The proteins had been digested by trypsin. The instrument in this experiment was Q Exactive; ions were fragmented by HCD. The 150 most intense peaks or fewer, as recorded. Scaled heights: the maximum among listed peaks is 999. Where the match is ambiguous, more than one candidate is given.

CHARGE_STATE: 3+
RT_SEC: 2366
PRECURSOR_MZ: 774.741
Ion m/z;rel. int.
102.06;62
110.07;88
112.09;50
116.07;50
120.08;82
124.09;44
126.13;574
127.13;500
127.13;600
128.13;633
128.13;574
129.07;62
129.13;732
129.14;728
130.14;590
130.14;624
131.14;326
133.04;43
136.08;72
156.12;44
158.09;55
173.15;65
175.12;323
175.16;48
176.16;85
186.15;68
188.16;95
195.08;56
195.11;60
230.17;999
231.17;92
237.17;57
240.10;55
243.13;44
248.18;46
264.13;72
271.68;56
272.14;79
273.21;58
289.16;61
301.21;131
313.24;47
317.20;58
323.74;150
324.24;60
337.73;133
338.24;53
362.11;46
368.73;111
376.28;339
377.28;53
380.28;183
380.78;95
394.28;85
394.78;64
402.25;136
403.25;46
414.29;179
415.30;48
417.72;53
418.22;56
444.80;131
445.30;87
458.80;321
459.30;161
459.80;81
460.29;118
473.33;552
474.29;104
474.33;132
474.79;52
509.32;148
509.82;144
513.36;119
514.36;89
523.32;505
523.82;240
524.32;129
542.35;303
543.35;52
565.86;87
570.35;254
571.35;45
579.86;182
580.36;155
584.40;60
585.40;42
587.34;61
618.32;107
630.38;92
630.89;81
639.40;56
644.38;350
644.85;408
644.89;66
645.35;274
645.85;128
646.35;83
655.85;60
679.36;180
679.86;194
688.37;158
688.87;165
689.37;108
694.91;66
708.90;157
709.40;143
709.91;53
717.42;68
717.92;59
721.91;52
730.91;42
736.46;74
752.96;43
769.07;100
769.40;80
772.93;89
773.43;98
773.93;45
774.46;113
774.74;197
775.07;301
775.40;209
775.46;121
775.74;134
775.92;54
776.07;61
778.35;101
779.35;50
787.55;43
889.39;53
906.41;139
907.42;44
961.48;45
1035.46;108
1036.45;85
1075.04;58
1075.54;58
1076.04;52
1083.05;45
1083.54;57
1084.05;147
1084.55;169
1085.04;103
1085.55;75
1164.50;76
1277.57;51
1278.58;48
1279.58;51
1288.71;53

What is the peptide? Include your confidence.
1) (tmt)-SK(tmt)IEELEEQC(cam)SEINR, 99%

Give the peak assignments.
cleaved tag 230.17
tag reporter 129.13
tag reporter 129.14
tag reporter 128.13
tag reporter 130.14
tag reporter 127.13
tag reporter 130.14
tag reporter 126.13
tag reporter 128.13
b5 2+ 523.32
tag reporter 127.13
b7 2+ 644.38
tag reporter 131.14
y1 175.12
b4 2+ 458.80
prec 3+ M+1 775.07
b5 2+ M+1 523.82
prec 3+ 774.74
b6 2+ 579.86
b4 2+ M+1 459.30
b8 2+ 708.90
b6 2+ M+1 580.36
b8 2+ M+1 709.40
y7 906.41
y3 402.25
b2 2+ 337.73
b5 2+ M+2 524.32
y8 1035.46
y5 618.32
y6 778.35
prec-NH3 3+ 769.07
b9 2+ M+1 773.43
cleaved tag M+1 231.17
b9 2+ 772.93
b3 2+ 394.28
y8 M+1 1036.45
b4 2+ M+2 459.80
prec-NH3 3+ M+1 769.40
y2-NH3 272.14
y9 1164.50
b3 2+ M+1 394.78
Imm-E 102.06
y2 289.16
b1 317.20
y1-NH3 158.09
b2 2+ M+1 338.24
y7-NH3 889.39
b8 2+ M+2 709.91
y10 M+2 1279.58
y10 1277.57
Imm-R-NH3 112.09
y6 M+1 779.35
y10 M+1 1278.58
y3 M+1 403.25
b9 2+ M+2 773.93
y7 M+1 907.42
Imm-C(cam) 133.04
b3 787.55

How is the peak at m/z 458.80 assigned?
The ion b4 2+ accounts for m/z 458.80: the first 4 residues (SKIE), charge 2+.

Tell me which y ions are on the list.
y1, y2, y3, y5, y6, y7, y8, y9 and y10.

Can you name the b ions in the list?
b1, b2, b3, b4, b5, b6, b7, b8 and b9.